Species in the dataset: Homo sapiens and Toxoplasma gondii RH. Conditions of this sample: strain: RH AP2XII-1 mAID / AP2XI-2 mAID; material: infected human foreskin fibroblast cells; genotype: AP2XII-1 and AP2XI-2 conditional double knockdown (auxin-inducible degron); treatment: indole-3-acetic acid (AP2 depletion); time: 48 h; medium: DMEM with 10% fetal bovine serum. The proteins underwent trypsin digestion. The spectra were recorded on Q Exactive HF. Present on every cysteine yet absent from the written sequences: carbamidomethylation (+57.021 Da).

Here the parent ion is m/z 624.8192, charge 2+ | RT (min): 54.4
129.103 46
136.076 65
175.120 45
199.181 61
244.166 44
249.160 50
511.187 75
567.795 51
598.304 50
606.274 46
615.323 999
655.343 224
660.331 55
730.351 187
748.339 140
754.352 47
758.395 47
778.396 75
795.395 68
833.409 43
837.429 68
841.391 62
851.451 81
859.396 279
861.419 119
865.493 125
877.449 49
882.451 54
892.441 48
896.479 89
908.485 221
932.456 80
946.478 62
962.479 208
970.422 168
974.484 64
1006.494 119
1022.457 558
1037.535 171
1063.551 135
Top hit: LLYEDPQGASR, 99%
Elemental formula: C54H85N15O19 | Theoretical neutral mass: 1247.6146 Da | Mass error: +7.4 ppm | Intensity explained: 45% | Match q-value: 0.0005 | Protein: Apicoplast pyruvate carrier 2 (TGRH88_002090, A0A7J6KE60) | Location: 367-377 | Observed mass: 1247.624 Da
Annotation: 615.323 is y6 | 1022.457 is y9 | 859.396 is y8 | 730.351 is y7 | 136.076 is immonium Y | 841.391 is y8-H2O | 199.181 is a2 | 598.304 is y6-NH3 | 175.120 is y1